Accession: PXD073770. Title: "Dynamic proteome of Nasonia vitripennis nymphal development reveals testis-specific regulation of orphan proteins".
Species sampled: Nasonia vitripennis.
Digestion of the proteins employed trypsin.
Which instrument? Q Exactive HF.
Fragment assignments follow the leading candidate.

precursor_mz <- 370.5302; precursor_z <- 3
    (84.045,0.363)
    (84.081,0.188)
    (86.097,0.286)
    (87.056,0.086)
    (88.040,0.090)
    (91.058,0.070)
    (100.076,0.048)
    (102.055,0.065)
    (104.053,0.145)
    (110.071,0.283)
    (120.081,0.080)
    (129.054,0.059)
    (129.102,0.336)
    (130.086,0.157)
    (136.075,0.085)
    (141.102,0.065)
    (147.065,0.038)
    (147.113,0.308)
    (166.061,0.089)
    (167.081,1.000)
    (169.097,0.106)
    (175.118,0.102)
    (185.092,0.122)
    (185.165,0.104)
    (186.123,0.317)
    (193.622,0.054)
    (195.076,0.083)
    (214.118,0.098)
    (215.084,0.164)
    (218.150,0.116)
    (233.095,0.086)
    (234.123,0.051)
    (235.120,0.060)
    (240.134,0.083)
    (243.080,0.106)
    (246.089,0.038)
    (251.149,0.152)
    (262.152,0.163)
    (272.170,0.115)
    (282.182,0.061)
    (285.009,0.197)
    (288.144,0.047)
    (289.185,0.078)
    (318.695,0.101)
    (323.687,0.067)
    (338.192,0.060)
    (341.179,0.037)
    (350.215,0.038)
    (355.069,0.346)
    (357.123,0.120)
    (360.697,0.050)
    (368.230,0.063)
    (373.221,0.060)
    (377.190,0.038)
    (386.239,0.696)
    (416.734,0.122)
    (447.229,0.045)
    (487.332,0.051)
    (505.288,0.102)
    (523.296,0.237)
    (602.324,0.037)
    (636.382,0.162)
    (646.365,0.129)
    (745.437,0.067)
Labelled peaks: y1 +K 147.113 | y2 +A 218.150 | y3 +A 289.185 | y4 +P 386.239 | y4++ 193.622 | y5 +H 523.296 | y5++ 262.152 | y6 +I 636.382 | y6++ 318.695 | y7++ +V 368.230 | y1-H2O 129.102 | y1-NH3 130.086 | y8-NH3++ 416.734 | b2-H2O 243.080 | b3-H2O 357.123 | a1 102.055 | a2 233.095 | int. PAA 240.134 | int. HPAA 377.190 | imm. E-H2O 84.045 | imm. K-NH3 84.081 | imm. L/I 86.097 | imm. N 87.056 | imm. M 104.053 | imm. H 110.071
Match: EMNVIHPAAK (confident, 99%)
Modifications: none
Elemental formula: C48H80N14O14S
Precursor mass error: -1.0 ppm
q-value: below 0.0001
Protein's organism: Nasonia vitripennis
Observed mass: 1108.569 Da